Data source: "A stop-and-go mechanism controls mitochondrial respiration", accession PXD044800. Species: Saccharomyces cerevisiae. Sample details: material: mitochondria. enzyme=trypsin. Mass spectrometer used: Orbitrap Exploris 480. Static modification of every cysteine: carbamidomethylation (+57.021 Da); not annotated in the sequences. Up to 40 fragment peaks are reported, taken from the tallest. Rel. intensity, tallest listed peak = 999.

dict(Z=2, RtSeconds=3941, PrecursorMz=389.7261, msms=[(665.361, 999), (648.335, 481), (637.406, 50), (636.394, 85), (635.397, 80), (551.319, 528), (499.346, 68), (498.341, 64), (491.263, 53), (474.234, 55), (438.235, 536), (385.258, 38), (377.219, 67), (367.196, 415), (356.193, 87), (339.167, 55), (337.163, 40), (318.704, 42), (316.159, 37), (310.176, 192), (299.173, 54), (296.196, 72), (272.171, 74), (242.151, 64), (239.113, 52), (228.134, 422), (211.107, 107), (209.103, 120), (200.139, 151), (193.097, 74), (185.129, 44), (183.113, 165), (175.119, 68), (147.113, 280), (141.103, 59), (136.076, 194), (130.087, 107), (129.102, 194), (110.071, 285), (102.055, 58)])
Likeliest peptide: INLAGYK
Confidence in the match: 99%
Modified residues: none | Theoretical neutral mass: 777.4385 Da | Intensity explained: 73% | Bonds covered: 6 of 6 | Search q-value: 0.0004 | From protein: Cytochrome b-c1 complex subunit 7, mitochondrial (QCR7, P00128) | Residues: 33-39 | Neutral mass: 777.438 Da | Peptide ends: one end was not made by the enzyme
Peak assignments:
- y(1)-H2O, 129.102
- y(1)-NH3, 130.087
- imm. Y, 136.076
- y(1), 147.113
- internal LA, 185.129
- a(2), 200.139
- b(2)-NH3, 211.107
- b(2), 228.134
- internal LAG, 242.151
- internal NLA, 299.173
- y(2), 310.176
- internal NLAG, 356.193
- y(3), 367.196
- y(4), 438.235
- y(5), 551.319
- y(6)-NH3, 648.335
- y(6), 665.361